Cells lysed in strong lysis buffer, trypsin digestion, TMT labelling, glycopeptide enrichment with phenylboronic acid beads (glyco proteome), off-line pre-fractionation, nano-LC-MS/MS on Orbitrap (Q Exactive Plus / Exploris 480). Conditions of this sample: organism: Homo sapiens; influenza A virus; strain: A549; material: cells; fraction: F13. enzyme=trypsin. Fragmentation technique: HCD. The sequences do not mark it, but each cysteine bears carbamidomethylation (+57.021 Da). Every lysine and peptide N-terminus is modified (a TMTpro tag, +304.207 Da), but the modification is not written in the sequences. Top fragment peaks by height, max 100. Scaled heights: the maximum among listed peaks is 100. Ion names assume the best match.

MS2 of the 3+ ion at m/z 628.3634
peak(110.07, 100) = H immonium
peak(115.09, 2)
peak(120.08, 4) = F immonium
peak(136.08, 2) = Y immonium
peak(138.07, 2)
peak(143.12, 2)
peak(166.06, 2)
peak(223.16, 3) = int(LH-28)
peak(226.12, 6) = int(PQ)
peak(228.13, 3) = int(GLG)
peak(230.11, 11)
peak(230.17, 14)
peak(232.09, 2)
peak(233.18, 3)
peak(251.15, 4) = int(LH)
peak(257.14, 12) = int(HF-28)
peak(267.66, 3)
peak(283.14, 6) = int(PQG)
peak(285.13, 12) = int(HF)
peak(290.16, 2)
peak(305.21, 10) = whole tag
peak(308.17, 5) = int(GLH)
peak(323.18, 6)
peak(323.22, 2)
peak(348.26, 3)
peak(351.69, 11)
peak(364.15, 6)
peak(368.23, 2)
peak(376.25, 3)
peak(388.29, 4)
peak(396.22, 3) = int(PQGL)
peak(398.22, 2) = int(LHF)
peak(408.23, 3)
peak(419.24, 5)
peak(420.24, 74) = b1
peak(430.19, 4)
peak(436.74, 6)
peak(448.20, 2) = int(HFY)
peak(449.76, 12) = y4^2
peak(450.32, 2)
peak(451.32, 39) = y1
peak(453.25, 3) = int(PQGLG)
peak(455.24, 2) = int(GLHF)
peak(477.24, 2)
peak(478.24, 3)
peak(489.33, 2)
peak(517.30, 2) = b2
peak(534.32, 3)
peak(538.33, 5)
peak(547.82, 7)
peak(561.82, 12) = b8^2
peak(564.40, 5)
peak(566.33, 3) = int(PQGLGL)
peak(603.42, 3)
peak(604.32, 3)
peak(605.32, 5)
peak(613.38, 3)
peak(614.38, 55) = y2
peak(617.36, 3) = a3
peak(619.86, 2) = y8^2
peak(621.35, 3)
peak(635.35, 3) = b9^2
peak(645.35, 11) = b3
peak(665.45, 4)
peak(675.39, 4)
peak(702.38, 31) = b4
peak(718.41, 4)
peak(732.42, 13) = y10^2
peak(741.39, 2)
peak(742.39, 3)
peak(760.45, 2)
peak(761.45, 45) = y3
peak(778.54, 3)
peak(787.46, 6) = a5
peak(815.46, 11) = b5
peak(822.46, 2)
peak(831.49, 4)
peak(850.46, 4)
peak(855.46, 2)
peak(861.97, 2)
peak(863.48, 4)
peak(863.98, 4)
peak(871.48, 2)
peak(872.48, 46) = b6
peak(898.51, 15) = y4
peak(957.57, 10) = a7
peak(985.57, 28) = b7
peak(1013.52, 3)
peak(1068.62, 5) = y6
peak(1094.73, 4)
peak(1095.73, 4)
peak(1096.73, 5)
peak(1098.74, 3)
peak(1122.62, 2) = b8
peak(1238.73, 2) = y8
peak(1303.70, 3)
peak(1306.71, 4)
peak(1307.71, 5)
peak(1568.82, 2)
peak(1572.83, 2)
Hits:
1. DPQGLGLHFYK [99%]
Formula: C76[13C]14H137N17[15N]4O22 | Precursor mass error: +4.5 ppm | Bonds covered: 10 of 10 | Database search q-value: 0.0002 | Protein: Nuclear pore complex protein Nup155 (NUP155, O75694) | Protein positions: 941-951 | Stretches of unproven order: none